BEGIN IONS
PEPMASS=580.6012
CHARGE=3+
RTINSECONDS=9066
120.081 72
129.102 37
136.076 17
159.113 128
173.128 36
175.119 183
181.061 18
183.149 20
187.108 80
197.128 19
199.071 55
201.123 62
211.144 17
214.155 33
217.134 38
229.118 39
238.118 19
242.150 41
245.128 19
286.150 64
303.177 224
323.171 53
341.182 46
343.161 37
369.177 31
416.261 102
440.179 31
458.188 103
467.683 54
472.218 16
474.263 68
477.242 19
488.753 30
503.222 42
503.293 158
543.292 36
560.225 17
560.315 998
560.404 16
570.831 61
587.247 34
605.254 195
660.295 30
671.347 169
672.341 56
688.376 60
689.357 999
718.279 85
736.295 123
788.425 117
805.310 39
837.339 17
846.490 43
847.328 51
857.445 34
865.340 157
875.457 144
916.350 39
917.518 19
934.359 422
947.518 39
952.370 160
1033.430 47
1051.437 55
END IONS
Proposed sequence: FPSASDMESVQ[Deamidated]GSIQR [0.98]
Modifications: deamidation on Q11 | Formula: C72H114N20O28S | Theoretical neutral mass: 1738.7832 Da | Precursor mass error: -0.8 ppm | Intensity explained: 85% | Cleavages seen: 11 of 15 | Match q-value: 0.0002 | Neutral mass: 1738.782 Da
Peak labels: y1 175.12 | y2 303.18 | y3 416.26 | y4 503.29 | y5 560.32 | y6 689.36 | y7 788.43 | y8 875.46 | b2 245.13 | b6 605.25 | b7 736.30 | b8 865.34 | b9 952.37 | b10 1051.44 | y2-NH3 286.15 | y5-NH3 543.29 | y6-H2O 671.35 | y8-H2O 857.45 | y12-H2O++ 660.30 | b5-H2O 472.22 | b6-H2O 587.25 | b7-H2O 718.28 | b8-H2O 847.33 | b9-H2O 934.36 | b10-H2O 1033.43 | a2 217.13 | a8 837.34 | internal-SV-CO 159.11 | internal-SI-CO 173.13 | internal-SV 187.11 | internal-SI 201.12 | internal-IQ-CO 214.16 | internal-VQ[Deamidated] 229.12 | internal-IQ 242.15 | internal-PSAS 343.16 | internal-PSASD 458.19 | imm. F 120.08

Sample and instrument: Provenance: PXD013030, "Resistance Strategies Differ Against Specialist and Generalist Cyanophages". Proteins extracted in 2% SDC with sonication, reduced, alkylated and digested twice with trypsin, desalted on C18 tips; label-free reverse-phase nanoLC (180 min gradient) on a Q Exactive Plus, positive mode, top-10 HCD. Sample conditions: organism: Synechococcus; treatment: cyanophage infection. The protease here was trypsin. Peptide fragmentation: HCD.